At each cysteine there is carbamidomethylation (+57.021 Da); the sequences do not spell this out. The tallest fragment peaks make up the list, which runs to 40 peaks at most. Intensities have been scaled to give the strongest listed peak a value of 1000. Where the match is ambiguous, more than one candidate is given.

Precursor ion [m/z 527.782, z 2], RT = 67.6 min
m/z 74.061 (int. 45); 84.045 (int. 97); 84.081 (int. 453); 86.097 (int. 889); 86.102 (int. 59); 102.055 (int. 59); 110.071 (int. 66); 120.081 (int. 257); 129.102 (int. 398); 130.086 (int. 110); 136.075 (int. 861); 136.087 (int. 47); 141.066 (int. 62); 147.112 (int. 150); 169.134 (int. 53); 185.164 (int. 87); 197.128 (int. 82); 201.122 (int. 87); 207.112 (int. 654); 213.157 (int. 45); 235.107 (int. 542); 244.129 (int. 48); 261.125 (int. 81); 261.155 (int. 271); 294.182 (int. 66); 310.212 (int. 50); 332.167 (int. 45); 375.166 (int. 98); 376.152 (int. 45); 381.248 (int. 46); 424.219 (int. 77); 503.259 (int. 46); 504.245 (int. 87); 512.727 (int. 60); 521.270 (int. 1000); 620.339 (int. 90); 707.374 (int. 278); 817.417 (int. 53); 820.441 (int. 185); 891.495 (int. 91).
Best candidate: YAISVPYNK - 0.99
Mods: none; Theoretical neutral mass: 1053.5495 Da; Matched intensity: 82%; Cleavages seen: 8 of 8; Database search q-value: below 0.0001; Measured neutral mass: 1053.549 Da
Ions assigned:
m/z 74.061 (int. 45) "none"; 84.045 (int. 97) "none"; 84.081 (int. 453) "imm. K-NH3"; 86.097 (int. 889) "imm. L/I"; 86.102 (int. 59) "none"; 102.055 (int. 59) "none"; 110.071 (int. 66) "none"; 120.081 (int. 257) "none"; 129.102 (int. 398) "y1-H2O"; 130.086 (int. 110) "y1-NH3"; 136.075 (int. 861) "imm. Y"; 136.087 (int. 47) "none"; 141.066 (int. 62) "none"; 147.112 (int. 150) "y1"; 169.134 (int. 53) "int(VP-CO)"; 185.164 (int. 87) "none"; 197.128 (int. 82) "int(VP)"; 201.122 (int. 87) "int(IS)"; 207.112 (int. 654) "a2"; 213.157 (int. 45) "none"; 235.107 (int. 542) "b2"; 244.129 (int. 48) "y2-NH3"; 261.125 (int. 81) "int(PY)"; 261.155 (int. 271) "y2"; 294.182 (int. 66) "none"; 310.212 (int. 50) "none"; 332.167 (int. 45) "none"; 375.166 (int. 98) "int(PYN)"; 376.152 (int. 45) "none"; 381.248 (int. 46) "none"; 424.219 (int. 77) "y3"; 503.259 (int. 46) "y4-H2O"; 504.245 (int. 87) "y4-NH3"; 512.727 (int. 60) "none"; 521.270 (int. 1000) "y4"; 620.339 (int. 90) "y5"; 707.374 (int. 278) "y6"; 817.417 (int. 53) "none"; 820.441 (int. 185) "none"; 891.495 (int. 91) "y8".

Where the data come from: The material is from Bacillus atrophaeus ATCC 9372. Recorded for this sample: strain: ATCC 9372; material: spores; extract: SDS-PAGE single band, trypsin digest. The enzyme used for digestion was trypsin. Measured on Q Exactive HF.